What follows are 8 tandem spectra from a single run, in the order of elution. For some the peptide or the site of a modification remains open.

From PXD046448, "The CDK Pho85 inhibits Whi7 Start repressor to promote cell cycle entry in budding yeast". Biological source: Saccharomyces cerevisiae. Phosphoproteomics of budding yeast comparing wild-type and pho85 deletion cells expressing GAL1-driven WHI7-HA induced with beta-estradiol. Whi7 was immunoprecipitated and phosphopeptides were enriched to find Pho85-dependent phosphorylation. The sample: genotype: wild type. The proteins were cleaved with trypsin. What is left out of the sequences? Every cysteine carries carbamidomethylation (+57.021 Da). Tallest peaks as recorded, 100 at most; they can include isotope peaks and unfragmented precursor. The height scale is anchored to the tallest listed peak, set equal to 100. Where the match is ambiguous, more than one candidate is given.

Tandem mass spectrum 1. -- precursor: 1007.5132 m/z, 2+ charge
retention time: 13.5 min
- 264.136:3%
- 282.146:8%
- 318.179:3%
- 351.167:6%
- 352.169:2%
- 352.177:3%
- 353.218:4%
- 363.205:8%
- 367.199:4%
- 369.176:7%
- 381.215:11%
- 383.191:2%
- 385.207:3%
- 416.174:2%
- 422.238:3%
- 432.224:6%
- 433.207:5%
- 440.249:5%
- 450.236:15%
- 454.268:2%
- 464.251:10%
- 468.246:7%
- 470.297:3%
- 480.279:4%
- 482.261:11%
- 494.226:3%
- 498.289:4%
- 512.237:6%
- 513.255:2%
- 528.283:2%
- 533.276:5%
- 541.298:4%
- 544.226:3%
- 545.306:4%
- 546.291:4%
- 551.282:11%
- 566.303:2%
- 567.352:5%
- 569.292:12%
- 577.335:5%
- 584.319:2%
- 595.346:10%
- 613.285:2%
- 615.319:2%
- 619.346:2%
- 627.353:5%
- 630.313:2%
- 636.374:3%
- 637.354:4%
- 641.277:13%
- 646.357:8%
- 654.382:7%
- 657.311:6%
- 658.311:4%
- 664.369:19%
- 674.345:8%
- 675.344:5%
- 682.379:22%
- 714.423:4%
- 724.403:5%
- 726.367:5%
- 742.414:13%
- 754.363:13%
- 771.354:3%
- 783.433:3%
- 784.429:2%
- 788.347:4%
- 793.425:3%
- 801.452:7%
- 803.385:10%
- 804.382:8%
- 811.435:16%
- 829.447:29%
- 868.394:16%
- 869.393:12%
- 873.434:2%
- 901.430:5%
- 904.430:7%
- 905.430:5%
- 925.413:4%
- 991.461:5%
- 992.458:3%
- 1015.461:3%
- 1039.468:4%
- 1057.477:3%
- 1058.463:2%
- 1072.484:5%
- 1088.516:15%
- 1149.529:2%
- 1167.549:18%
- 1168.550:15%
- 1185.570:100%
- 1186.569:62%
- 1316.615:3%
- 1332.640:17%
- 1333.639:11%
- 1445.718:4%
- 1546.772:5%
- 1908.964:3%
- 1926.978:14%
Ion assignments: y9 = 1088.516 | y10 = 1185.570 | y17 = 1926.978 | b4 = 385.207 | b5 = 482.261 | b6 = 595.346 | b8 = 829.447 | b17 = 1908.964 | y10-H2O = 1167.549 | b4-H2O = 367.199 | b5-H2O = 464.251 | b6-H2O = 577.335 | b8-H2O = 811.435 | a5 = 454.268 | a6 = 567.352 | a8 = 801.452 | y10-H2O 13C = 1168.550 | y10 13C = 1186.569
Suggested sequence: SSLPPLYAPAVYELT[Phospho]LIS - 50%; SSLPPLYAPAVYELTLIS[Phospho] - 15%; SSLPPLYAPAVY[Phospho]ELTLIS - 5%
Positional isomers that this scan does not fully resolve.

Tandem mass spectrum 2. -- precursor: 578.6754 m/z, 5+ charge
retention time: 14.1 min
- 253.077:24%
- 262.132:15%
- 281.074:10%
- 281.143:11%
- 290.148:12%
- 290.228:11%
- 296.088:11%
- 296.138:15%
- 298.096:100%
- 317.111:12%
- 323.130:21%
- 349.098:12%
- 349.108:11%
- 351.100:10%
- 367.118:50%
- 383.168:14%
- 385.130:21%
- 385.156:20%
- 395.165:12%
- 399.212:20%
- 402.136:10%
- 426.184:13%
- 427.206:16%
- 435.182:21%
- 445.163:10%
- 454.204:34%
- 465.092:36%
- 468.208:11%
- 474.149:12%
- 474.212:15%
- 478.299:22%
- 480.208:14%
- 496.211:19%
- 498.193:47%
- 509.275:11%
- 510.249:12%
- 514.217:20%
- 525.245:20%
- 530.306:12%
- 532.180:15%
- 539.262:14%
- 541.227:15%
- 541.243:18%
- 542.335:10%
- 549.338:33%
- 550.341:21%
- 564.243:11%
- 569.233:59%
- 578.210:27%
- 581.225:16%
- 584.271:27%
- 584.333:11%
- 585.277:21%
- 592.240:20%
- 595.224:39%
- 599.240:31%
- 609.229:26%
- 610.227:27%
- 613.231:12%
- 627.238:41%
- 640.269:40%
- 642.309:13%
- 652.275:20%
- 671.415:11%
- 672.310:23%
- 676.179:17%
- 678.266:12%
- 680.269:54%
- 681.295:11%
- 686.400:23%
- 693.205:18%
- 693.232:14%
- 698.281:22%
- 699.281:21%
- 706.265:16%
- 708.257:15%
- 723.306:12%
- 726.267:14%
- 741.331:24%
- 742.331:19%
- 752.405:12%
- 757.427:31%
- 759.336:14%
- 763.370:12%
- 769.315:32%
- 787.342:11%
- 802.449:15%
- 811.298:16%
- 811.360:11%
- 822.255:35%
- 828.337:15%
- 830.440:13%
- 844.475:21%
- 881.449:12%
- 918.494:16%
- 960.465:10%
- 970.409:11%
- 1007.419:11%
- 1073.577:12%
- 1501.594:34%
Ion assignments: y4 = 478.299 | y5 = 549.338 | y6 = 686.400 | y7 = 757.427 | y8 = 844.475 | b2 = 298.096 | b3 = 465.092 | b5 = 693.205 | b6 = 822.255 | b3-H3PO4 = 367.118 | b4-H3PO4 = 480.208 | b5-H3PO4 = 595.224 | b7-H3PO4 = 811.298 | b16-NH3^2 = 970.409 | AAF internal = 290.148 | SSAH internal = 383.168 | HAAF internal = 427.206 | y5 13C = 550.341
Suggested sequence: CHS[Phospho]LDESKKFLSSLEDSSAHAAFLK picked at isotope +2 - 85%
Formula: C122H192N33O44PS; Protein's organism: Saccharomyces cerevisiae

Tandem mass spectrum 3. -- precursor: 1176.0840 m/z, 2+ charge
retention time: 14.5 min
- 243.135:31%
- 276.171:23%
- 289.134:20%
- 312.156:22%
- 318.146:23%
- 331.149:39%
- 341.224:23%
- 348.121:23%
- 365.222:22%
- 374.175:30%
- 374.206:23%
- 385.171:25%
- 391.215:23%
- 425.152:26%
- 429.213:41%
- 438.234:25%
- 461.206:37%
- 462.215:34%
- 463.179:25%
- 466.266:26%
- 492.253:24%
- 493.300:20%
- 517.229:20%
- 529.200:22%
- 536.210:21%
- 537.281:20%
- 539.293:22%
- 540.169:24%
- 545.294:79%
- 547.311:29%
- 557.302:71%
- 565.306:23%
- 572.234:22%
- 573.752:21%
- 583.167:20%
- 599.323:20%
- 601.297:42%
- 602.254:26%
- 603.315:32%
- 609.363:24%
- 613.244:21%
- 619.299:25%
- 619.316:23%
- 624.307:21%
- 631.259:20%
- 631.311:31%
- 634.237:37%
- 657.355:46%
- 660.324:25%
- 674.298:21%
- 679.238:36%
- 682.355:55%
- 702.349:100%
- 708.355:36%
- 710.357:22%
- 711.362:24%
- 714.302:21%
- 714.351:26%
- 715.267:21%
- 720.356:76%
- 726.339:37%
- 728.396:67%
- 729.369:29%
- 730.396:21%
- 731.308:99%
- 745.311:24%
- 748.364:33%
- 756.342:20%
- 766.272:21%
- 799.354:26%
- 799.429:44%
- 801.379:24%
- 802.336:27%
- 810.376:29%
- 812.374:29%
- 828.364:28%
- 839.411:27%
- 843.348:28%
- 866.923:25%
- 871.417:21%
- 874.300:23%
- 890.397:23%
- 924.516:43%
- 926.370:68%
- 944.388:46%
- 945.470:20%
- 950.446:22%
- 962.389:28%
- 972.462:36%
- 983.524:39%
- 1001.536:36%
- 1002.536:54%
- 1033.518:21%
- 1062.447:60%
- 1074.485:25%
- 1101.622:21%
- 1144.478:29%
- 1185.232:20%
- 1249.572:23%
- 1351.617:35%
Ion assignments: y5 = 545.294 | y6 = 708.355 | y7 = 871.417 | y8 = 972.462 | b2 = 243.135 | b3 = 429.213 | b5 = 599.323 | y16-H2O^2 = 866.923 | b6-H2O = 682.355
Suggested sequence: LEWVATISSGGLYTYYPDSVK picked at isotope +2 - 85%
Formula: C110H161N23O34

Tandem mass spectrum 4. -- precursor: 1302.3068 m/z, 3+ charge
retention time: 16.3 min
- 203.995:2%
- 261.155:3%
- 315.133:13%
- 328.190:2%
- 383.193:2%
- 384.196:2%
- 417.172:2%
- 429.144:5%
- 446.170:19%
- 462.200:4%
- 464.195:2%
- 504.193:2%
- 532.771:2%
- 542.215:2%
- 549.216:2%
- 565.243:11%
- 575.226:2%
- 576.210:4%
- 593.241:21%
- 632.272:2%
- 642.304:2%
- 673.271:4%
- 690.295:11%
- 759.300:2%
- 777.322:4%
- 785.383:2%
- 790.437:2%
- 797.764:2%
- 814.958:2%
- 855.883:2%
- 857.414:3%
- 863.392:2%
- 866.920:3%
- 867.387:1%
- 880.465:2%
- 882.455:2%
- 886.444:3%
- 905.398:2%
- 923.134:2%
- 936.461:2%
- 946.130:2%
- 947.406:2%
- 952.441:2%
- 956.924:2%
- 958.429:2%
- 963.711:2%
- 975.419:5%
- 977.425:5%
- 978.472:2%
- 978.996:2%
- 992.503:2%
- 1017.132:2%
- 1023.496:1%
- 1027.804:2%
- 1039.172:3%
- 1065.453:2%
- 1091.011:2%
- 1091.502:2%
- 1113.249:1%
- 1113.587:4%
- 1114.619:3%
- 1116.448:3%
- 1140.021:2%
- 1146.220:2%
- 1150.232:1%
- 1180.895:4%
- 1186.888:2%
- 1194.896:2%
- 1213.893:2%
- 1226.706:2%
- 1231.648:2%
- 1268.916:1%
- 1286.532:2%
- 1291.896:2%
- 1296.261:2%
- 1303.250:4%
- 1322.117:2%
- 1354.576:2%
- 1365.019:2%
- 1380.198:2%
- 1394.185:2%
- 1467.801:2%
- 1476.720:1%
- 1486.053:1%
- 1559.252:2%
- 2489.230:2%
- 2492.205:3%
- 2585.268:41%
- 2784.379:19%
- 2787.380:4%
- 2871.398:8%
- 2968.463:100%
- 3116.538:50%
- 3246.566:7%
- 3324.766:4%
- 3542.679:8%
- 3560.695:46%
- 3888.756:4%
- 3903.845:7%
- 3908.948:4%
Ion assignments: b3 = 315.133 | b4 = 446.170 | b5 = 593.241 | b6 = 690.295 | b7 = 777.322 | b9 = 975.419 | b32 = 3542.679 | b4-NH3 = 429.144 | b5-H2O = 575.226 | b5-NH3 = 576.210 | b6-NH3 = 673.271 | b7-H2O = 759.300 | a5 = 565.243
Suggested sequence: NAEMFPSPTPPLVSPTAVIEEENDDSVREFSRTLK picked at isotope +2 - 30%; NAEMFPSPTPPLVSPTAVIEEEN[Deamidated]DDSVREFSRTLK picked at isotope +1 - 25%
Deamidation and a 13C precursor both add about 1 Da.

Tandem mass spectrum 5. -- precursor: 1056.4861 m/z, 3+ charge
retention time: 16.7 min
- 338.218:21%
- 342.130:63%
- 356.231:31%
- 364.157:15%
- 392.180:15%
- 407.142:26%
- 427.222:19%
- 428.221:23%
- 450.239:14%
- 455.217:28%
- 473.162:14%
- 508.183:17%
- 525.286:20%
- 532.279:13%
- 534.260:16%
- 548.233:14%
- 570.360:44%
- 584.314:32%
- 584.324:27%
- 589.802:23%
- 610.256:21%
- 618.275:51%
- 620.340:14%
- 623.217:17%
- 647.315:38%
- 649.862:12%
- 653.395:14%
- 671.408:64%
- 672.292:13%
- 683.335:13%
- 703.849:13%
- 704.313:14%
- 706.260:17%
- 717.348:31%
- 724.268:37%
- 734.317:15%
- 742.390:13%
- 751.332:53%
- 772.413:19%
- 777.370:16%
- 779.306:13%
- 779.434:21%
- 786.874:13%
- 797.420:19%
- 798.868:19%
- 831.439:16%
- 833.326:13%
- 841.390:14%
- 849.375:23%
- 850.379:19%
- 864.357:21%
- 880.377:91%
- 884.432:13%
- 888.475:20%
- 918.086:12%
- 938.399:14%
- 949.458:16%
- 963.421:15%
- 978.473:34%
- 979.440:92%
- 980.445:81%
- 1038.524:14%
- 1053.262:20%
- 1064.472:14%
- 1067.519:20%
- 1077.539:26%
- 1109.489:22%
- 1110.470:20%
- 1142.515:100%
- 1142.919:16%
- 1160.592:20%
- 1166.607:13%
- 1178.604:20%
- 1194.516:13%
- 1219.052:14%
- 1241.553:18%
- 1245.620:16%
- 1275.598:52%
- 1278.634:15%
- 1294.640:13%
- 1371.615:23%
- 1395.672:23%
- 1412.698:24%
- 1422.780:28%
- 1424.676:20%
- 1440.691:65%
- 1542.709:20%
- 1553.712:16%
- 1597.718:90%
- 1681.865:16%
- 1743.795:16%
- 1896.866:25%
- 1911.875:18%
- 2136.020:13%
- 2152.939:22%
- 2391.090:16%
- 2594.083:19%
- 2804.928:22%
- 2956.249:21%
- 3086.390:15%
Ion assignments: y6 = 751.332 | y7 = 880.377 | y8 = 979.440 | y9 = 1142.515 | y13^2 = 798.868 | b3 = 356.231 | b5 = 570.360 | b6 = 671.408 | b7 = 831.439 | b8 = 978.473 | b9 = 1077.539 | b10 = 1178.604 | b10^2 = 589.802 | b11^2 = 647.315 | b12 = 1440.691 | y6-NH3 = 734.317 | b3-H2O = 338.218 | b6-H2O = 653.395 | b10-H2O = 1160.592 | b11-H2O = 1275.598 | b13-H2O = 1553.712 | b13-H2O^2 = 777.370 | a12 = 1412.698 | PED internal = 342.130 | DIY internal = 392.180 | CM[Oxidation]V internal = 407.142 | PEDI internal = 455.217 | VEW[Dioxidation]T internal = 548.233 | PEDIY internal = 618.275 | PEDIYV internal = 717.348 | y8 13C = 980.445
Suggested sequence: KQVTLTCM[Oxidation]VTDFMPEDIYVEW[Dioxidation]TNNGK - 65%

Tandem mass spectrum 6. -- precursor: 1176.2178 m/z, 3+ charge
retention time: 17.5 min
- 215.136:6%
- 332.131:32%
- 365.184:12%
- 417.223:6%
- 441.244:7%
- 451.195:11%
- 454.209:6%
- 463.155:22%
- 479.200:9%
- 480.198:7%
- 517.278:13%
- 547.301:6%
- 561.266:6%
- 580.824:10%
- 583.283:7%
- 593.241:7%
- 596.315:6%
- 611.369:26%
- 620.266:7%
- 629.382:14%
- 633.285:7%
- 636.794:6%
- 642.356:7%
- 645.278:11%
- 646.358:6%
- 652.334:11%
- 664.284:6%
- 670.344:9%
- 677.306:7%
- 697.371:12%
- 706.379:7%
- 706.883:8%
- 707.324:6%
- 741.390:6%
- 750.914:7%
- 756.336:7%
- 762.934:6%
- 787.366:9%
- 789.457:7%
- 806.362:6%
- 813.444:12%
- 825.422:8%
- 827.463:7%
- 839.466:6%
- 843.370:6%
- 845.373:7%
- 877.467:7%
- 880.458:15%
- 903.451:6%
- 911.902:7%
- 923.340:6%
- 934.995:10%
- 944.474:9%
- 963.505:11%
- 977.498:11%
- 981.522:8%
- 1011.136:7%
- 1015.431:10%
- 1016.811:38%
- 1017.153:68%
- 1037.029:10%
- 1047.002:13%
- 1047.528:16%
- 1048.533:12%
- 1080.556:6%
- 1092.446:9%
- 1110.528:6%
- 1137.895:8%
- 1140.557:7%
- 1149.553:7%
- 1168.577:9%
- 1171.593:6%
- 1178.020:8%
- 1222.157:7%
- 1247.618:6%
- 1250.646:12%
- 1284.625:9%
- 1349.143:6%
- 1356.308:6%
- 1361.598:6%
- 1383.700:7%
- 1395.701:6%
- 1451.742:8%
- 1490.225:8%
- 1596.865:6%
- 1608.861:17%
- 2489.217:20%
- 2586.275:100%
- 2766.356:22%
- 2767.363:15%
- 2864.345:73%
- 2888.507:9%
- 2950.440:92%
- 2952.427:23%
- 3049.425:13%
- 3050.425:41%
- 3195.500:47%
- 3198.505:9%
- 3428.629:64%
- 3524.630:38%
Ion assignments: y7 = 880.458 | y9 = 1110.528 | y11^2 = 677.306 | y13^2 = 806.362 | y18^2 = 1047.002 | y22 = 2489.217 | y23 = 2586.275 | y25 = 2864.345 | y28 = 3195.500 | b3 = 332.131 | b4 = 479.200 | y8-H2O = 977.498 | y23-H2O^2 = 1284.625 | y25-H3PO4 = 2766.356 | y25-H3PO4^2 = 1383.700 | y27-H3PO4 = 2950.440 | b6-H2O = 645.278 | b8-H3PO4 = 843.370 | b8-H2O = 923.340 | y25-H3PO4 13C = 2767.363
Suggested sequence: AEMFPSPT[Phospho]PPLVSPTAVIEEENDDSVREFSR - 35%; AEMFPS[Phospho]PTPPLVSPTAVIEEENDDSVREFSR - 35%; AEMFPSPTPPLVS[Phospho]PTAVIEEENDDSVREFSR - 15%
Positional isomers that this scan does not fully resolve.
Protein's organism: Saccharomyces cerevisiae

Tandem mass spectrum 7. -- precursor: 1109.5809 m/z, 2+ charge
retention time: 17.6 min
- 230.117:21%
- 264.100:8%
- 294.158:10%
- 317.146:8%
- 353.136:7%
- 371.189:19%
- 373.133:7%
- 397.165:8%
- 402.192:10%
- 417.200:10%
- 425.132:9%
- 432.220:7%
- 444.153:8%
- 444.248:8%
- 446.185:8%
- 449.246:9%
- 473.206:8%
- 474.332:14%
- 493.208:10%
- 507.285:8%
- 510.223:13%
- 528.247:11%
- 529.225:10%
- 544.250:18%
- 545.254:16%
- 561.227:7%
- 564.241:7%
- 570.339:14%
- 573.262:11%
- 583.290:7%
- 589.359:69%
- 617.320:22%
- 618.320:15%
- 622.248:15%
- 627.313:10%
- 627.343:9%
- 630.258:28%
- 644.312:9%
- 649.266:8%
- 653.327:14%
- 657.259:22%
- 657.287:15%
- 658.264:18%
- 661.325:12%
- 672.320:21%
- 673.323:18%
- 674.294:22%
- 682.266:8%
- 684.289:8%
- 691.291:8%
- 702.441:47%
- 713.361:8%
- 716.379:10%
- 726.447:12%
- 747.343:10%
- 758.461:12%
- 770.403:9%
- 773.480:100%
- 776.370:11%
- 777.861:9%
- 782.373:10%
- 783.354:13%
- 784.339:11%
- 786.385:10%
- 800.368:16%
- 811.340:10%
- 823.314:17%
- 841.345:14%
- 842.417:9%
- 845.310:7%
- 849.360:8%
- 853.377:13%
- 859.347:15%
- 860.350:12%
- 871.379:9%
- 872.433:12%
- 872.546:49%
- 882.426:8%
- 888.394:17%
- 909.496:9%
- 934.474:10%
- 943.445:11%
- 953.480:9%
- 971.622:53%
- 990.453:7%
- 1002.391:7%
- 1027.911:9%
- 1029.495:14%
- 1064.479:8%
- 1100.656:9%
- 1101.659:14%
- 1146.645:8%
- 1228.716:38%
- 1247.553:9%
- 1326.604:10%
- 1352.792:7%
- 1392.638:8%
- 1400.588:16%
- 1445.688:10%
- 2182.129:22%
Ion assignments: y4 = 474.332 | y5 = 589.359 | y6 = 702.441 | y7 = 773.480 | y8 = 872.546 | y9 = 971.622 | y10 = 1100.656 | y11 = 1228.716 | b2 = 230.117 | b3 = 317.146 | b9 = 990.453 | b11 = 1247.553 | b13 = 1445.688 | b5-H2O = 528.247 | b5-NH3 = 529.225 | b6-H2O = 657.287 | b8-H2O = 859.347 | b8-H2O 13C = 860.350
Suggested sequence: TQSTQEN[Deamidated]SLQEVVAIDTLLK - 95%
Formula: C94H160N24O37; Protein's organism: Saccharomyces cerevisiae

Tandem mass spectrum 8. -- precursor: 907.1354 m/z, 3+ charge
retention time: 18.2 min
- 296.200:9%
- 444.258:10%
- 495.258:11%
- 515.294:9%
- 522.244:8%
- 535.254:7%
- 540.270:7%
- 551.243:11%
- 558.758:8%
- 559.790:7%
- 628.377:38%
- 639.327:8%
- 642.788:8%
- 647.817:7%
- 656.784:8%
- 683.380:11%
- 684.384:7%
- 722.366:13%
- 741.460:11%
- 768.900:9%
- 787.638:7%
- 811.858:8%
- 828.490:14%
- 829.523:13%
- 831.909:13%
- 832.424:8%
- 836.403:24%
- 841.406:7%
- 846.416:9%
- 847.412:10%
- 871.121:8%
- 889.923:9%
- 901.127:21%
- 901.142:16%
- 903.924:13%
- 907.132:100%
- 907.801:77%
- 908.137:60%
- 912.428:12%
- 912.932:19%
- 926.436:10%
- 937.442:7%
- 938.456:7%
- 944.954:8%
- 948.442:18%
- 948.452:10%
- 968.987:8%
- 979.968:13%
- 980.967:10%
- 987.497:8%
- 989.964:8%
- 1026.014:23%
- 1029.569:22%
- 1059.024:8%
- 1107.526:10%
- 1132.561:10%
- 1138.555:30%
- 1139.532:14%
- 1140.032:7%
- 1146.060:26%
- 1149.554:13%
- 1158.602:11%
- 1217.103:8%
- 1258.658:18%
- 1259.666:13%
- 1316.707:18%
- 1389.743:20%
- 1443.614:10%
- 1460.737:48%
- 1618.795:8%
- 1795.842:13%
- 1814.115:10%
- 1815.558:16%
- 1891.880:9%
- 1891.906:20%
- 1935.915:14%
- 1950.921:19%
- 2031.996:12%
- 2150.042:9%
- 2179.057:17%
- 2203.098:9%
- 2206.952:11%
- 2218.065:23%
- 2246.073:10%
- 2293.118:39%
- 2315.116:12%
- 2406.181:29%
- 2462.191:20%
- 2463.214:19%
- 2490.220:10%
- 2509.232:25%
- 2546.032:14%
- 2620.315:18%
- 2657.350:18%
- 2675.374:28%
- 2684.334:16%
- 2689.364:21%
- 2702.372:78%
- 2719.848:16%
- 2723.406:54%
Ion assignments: y4 = 444.258 | y5 = 515.294 | y6 = 628.377 | y7 = 741.460 | y8 = 828.490 | y10 = 1029.569 | y11 = 1158.602 | y17^2 = 912.428 | y20 = 2179.057 | y21 = 2293.118 | y22 = 2406.181 | y24 = 2620.315 | b13 = 1460.737 | b17 = 1891.906 | y15-NH3^2 = 811.858 | y17-NH3^2 = 903.924 | y19-H2O = 2031.996 | y21-NH3^2 = 1138.555 | y23-NH3 = 2490.220 | b3-H2O = 296.200 | parent-H2O^3 = 901.127 | parent^3 = 907.132 | y17^2 13C = 912.932
Suggested sequence: VLTINELISPNLDTESNSLLATPAR plus a calcium ion in place of two protons (+37.947 Da), site not determined - 90%
Protein's organism: Saccharomyces cerevisiae